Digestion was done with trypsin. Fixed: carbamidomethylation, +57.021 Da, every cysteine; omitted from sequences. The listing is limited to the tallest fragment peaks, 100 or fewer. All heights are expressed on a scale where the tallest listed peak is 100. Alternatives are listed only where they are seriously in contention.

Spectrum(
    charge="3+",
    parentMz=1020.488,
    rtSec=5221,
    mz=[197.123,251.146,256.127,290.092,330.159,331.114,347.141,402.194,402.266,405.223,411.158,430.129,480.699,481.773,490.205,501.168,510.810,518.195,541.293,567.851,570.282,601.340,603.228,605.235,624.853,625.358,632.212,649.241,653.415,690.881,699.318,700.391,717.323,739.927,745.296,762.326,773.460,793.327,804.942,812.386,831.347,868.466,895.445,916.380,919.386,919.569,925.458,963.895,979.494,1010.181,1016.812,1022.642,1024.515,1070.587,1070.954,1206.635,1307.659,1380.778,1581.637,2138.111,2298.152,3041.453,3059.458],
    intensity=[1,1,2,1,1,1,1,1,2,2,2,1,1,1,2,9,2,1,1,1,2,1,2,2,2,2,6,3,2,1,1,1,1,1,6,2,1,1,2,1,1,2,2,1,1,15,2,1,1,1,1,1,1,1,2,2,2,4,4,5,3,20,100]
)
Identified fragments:
- 402.266: y4
- 919.569: y9
- 510.810: y10 2+
- 739.927: y14 2+
- 868.466: y16 2+
- 2138.111: y20
- 2298.152: y21
- 518.195: b5
- 649.241: b6
- 762.326: b7
- 1581.637: b14
- 501.168: b5-NH3
- 632.212: b6-NH3
- 745.296: b7-NH3
- 490.205: a5
- 3059.458: p
- 402.194: SSVQ internal
- 405.223: PVAH internal
Best hit: QTGCAMLCESSVQEVMDLTPVAHLAAIK
Probability: 90%
PTMs: only the fixed ones; Theoretical neutral mass: 3058.4596 Da; Explained intensity: 67%; Backbone bonds with an ion: 9 of 27; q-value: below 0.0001; Precursor neutral mass: 3058.442 Da